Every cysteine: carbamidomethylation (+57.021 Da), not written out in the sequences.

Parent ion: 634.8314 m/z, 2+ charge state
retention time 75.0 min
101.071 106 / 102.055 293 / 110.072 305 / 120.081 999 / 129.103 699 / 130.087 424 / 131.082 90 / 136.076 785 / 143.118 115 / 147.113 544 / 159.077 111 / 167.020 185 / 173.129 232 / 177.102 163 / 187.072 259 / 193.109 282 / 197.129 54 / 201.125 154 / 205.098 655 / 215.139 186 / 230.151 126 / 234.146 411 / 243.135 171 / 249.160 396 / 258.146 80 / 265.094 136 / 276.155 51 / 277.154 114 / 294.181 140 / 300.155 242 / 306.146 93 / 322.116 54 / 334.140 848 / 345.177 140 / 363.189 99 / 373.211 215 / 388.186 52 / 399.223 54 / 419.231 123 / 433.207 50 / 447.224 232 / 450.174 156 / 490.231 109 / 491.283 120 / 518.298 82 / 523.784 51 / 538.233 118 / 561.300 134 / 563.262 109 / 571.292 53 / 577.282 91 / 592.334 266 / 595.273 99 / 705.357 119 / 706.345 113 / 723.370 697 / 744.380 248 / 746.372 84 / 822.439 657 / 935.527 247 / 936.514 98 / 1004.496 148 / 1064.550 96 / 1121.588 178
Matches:
* FGELVMTKESK	firm, 99%
Mods: none
Elemental formula: C56H93N13O18S
Observed mass: 1267.648 Da
Interpreted peaks:
immonium E	102.055
immonium F	120.081
y1-H2O	129.103
y1-NH3	130.087
y1	147.113
int GE-CO	159.077
a2	177.102
int GE	187.072
b2	205.098
int EL-CO	215.139
int TK	230.151
y2	234.146
int EL	243.135
int KE	258.146
int GEL	300.155
a3	306.146
b3	334.140
y3-H2O	345.177
y3	363.189
int GELV	399.223
a4	419.231
b4	447.224
int MTKE	490.231
y4	491.283
y9-H2O(2+)	523.784
y10(2+)	561.300
y5	592.334
y6-H2O	705.357
y6-NH3	706.345
y6	723.370
y7	822.439
y8	935.527
y10	1121.588

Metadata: The sample under study is from Homo sapiens. Sample conditions: method: Q Exactive, LC-MS/MS. Proteins were subjected to digestion with trypsin. Frag. method: HCD.